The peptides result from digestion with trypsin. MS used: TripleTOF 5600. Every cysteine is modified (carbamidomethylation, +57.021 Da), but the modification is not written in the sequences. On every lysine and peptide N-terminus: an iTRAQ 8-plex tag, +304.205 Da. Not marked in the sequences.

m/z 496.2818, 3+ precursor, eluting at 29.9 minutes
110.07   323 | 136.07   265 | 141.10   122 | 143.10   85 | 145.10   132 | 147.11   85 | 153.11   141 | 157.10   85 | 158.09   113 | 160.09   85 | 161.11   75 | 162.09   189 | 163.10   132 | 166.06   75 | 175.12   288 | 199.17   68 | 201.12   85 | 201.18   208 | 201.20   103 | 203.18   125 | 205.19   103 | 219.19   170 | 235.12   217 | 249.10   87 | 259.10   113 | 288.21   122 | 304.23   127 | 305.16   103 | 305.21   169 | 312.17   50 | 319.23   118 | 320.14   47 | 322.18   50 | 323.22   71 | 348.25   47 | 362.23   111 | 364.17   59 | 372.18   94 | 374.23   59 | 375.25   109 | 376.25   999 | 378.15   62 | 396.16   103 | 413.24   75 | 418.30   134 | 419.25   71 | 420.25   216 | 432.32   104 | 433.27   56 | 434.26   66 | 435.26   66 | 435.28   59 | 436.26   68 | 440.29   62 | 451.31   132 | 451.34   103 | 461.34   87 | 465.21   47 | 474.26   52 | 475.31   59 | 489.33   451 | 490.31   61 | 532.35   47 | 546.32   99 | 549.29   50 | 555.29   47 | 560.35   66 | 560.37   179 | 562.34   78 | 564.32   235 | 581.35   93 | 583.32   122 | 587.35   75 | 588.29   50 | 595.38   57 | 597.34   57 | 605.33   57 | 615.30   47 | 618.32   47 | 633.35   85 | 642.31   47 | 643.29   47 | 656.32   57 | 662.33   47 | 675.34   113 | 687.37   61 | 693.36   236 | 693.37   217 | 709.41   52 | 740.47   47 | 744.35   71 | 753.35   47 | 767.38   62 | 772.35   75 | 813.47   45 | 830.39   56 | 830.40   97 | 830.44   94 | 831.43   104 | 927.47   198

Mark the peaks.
{"110.07": "imm(H)", "158.09": "y1-NH3", "175.12": "y1", "305.16": "y2-NH3", "305.21": "whole tag", "322.18": "y2", "348.25": "a1", "376.25": "b1", "435.28": "y3", "461.34": "a2", "489.33": "b2", "560.37": "b3", "564.32": "y4", "583.32": "b8^2", "675.34": "y5-H2O", "693.36": "y5", "753.35": "int PHEELF", "830.40": "y6", "927.47": "y7"}

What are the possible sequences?
ALAPHEELFR
Match probability: 99%

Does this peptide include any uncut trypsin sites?
It has none.

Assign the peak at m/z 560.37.
That peak, m/z 560.37, is b3: the first 3 residues (ALA), charge 1+.

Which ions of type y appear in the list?
y1, y2, y3, y4, y5, y6 and y7.

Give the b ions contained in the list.
b1, b2, b3 and b8.